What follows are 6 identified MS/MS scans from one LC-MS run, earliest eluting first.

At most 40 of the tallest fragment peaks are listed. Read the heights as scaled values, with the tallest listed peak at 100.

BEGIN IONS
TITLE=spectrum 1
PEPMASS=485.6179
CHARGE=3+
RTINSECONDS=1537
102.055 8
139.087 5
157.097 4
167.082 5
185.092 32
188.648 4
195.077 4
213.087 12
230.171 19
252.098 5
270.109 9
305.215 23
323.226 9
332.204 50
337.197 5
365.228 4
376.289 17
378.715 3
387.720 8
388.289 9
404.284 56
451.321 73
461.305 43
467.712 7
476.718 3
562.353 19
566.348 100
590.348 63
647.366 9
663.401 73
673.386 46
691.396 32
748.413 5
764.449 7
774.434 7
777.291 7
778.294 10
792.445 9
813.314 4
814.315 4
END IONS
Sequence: [TMTpro]-VGETTPDK[TMTpro] [99%]
Elemental formula: C51[13C]14H109N11[15N]4O21
Precursor error: +3.1 ppm
Backbone bonds with an ion: 7 of 7
Ions assigned:
mz,ion
102.055,imm E
185.092,PD-CO internal
213.087,PD internal
305.215,cleaved tag
332.204,y3²⁺
376.289,a1
404.284,b1
451.321,y1
461.305,b2
562.353,a3
566.348,y2
590.348,b3
663.401,y3
673.386,b4-H2O
691.396,b4
764.449,y4
774.434,b5-H2O
792.445,b5

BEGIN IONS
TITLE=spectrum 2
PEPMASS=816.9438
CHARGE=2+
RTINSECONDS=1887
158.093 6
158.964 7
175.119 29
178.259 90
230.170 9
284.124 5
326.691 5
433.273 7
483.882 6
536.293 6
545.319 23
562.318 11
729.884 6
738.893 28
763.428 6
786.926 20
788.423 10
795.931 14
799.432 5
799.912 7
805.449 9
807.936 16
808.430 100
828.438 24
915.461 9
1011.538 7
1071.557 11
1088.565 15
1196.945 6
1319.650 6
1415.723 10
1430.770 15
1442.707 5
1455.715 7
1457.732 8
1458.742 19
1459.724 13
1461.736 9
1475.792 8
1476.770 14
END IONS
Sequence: [TMTpro]-QESRPGEWLAR [99%]
Elemental formula: C65[13C]7H114N20[15N]2O21
Precursor error: +1.6 ppm
Backbone bonds with an ion: 5 of 10
Ions assigned:
mz,ion
158.093,y1-NH3
175.119,y1
284.124,PGE internal
433.273,b1
536.293,y9²⁺
545.319,y4
562.318,b2
729.884,b10²⁺
788.423,b4-NH3
805.449,b4
807.936,precursor-H2O²⁺
808.430,precursor-NH3²⁺
828.438,y7
1071.557,y9
1088.565,b7

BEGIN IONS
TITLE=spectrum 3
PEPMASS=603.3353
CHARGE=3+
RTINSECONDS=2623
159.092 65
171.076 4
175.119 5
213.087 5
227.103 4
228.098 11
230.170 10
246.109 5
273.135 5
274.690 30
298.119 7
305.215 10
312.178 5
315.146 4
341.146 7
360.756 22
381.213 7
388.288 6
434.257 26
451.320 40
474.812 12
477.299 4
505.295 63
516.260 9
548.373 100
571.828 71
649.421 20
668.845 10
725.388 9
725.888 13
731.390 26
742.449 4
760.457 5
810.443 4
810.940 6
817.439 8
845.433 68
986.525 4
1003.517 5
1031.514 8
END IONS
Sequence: [TMTpro]-EAPENWQTPK[TMTpro] [99%]
Elemental formula: C69[13C]14H128N16[15N]4O24
Precursor error: +4.4 ppm
Backbone bonds with an ion: 8 of 9
Ions assigned:
mz,ion
159.092,imm W
227.103,PE internal
274.690,y2²⁺
305.215,cleaved tag
315.146,WQ internal
341.146,PEN internal
434.257,b1
451.320,y1
477.299,a2
505.295,b2
548.373,y2
649.421,y3
731.390,b4
760.457,y4-NH3
817.439,a5
845.433,b5
1003.517,a6
1031.514,b6

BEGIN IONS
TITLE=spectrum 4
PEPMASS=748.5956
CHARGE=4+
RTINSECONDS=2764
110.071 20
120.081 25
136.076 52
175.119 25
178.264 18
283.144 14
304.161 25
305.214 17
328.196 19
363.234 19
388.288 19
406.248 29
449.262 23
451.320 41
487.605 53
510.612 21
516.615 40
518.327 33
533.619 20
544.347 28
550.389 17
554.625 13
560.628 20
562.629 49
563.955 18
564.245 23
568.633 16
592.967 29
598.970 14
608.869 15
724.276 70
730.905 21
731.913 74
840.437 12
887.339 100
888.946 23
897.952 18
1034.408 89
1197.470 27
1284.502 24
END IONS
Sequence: [TMTpro]-VNHK[TMTpro]EEDSC[Carbamidomethyl]SYFYC[Carbamidomethyl]MEER [99%]
Elemental formula: C115[13C]14H193N29[15N]4O42S3
Precursor error: +1.3 ppm
Backbone bonds with an ion: 15 of 17
Ions assigned:
mz,ion
110.071,imm H
120.081,imm F
136.076,imm Y
175.119,y1
304.161,y2
305.214,cleaved tag
328.196,b3²⁺
363.234,b4³⁺
406.248,b5³⁺
449.262,b6³⁺
487.605,b7³⁺
516.615,b8³⁺
518.327,b2
544.347,b4²⁺
564.245,y4
598.970,b10³⁺
608.869,b5²⁺
724.276,y5
730.905,b7²⁺
887.339,y6
888.946,b10-H2O²⁺
897.952,b10²⁺
1034.408,y7
1197.470,y8
1284.502,y9

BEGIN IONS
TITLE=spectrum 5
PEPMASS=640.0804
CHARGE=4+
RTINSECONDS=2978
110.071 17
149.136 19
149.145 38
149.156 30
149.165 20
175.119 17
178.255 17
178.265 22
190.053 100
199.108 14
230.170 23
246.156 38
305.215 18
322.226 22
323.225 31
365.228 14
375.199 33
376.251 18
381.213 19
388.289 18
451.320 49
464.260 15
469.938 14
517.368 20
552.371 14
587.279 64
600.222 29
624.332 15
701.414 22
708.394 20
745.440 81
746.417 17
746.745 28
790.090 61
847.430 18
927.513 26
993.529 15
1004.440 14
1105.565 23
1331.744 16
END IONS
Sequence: [Acetyl]-M[Oxidation]MNGRPGHEPLK[TMTpro]FLPDEAR [90%]; alternatively [Acetyl]-MM[Oxidation]NGRPGHEPLK[TMTpro]FLPDEAR [10%]
These differ only in where the modification sits.
Elemental formula: C105[13C]7H178N30[15N]2O32S2
Precursor error: +0.9 ppm
Backbone bonds with an ion: 8 of 18
Ions assigned (first sequence):
mz,ion
110.071,imm H
175.119,y1
190.053,b1
246.156,y2
305.215,cleaved tag
375.199,y3
587.279,y5
708.394,y16³⁺
745.440,y10²⁺
790.090,y18³⁺
847.430,y7
1004.440,b9-CH4SO

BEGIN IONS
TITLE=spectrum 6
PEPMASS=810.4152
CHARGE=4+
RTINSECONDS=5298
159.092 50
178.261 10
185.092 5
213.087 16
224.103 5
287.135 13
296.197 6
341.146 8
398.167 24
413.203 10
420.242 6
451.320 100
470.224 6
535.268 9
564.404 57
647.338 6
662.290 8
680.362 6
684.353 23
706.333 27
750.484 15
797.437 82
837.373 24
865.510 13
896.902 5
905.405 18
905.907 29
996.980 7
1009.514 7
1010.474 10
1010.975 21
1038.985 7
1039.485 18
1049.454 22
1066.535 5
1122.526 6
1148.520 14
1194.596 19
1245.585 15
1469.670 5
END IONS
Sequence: [TMTpro]-DDGNMPDVPSHPQDPLGPSLDWLK[TMTpro] [99%]
Elemental formula: C131[13C]14H222N32[15N]4O45S
Precursor error: +1.7 ppm
Backbone bonds with an ion: 15 of 23
Ions assigned:
mz,ion
159.092,imm W
185.092,PS internal
213.087,PD internal
341.146,PQD internal
413.203,PSLD internal
420.242,b1
451.320,y1
535.268,b2
564.404,y2
662.290,PSHPQD internal
706.333,b4
750.484,y3
837.373,b5
865.510,y4
905.405,b14²⁺
905.907,b14²⁺+i
1010.474,b16²⁺
1010.975,b16²⁺+i
1038.985,b17²⁺
1049.454,b7
1148.520,b8
1245.585,b9
1469.670,b11

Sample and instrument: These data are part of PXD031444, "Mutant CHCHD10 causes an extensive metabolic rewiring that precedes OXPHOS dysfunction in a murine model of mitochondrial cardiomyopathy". Species: Mus musculus. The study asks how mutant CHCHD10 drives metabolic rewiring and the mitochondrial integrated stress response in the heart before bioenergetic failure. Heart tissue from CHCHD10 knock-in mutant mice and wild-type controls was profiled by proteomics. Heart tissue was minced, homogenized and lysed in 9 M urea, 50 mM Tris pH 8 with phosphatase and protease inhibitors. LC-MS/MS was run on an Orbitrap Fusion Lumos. Recorded for this sample: material: heart. Proteins were subjected to digestion with trypsin. Instrument: Orbitrap Fusion Lumos, HCD.